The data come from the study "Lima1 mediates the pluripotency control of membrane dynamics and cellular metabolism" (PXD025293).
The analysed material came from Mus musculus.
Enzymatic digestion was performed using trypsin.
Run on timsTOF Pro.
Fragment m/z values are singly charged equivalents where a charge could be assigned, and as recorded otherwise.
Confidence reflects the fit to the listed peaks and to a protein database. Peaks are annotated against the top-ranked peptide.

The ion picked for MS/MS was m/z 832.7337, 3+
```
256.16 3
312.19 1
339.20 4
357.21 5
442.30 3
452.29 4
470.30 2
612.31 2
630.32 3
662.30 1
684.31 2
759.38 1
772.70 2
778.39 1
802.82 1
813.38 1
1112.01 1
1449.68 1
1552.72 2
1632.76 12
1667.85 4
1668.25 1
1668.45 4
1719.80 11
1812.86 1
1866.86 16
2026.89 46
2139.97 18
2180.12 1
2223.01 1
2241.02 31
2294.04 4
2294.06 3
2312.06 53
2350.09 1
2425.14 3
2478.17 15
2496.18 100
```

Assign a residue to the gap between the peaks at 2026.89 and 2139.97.
The two peaks differ by 113.08; this matches leucine or isoleucine (L/I), residue mass 113.08.

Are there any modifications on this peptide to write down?
Yes: carbamidomethylation on C6.

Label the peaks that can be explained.
| m/z | ion |
|---|---|
| 256.16 | b3 |
| 339.20 | b4-18 |
| 357.21 | b4 |
| 442.30 | a5 |
| 452.29 | b5-18 |
| 470.30 | b5 |
| 612.31 | b6-18 |
| 630.32 | b6 |
| 684.31 | y6 |
| 759.38 | b7-18 |
| 813.38 | y7-18 |
| 1112.01 | y19-18^2 |
| 1552.72 | b14 |
| 1632.76 | y14 |
| 1719.80 | y15 |
| 1812.86 | b16 |
| 1866.86 | y16 |
| 2026.89 | y17 |
| 2139.97 | y18 |
| 2223.01 | y19-18 |
| 2241.02 | y19 |
| 2294.06 | y20-18 |
| 2312.06 | y20 |
| 2350.09 | b21 |
| 2425.14 | y21 |
| 2496.18 | precursor |

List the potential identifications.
{"AIATLC(cam)FSPSHETHLFTASYDK": 0.99}

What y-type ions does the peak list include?
y6, y14, y15, y16, y17, y18, y19, y20 and y21.

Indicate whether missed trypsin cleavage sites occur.
There are none.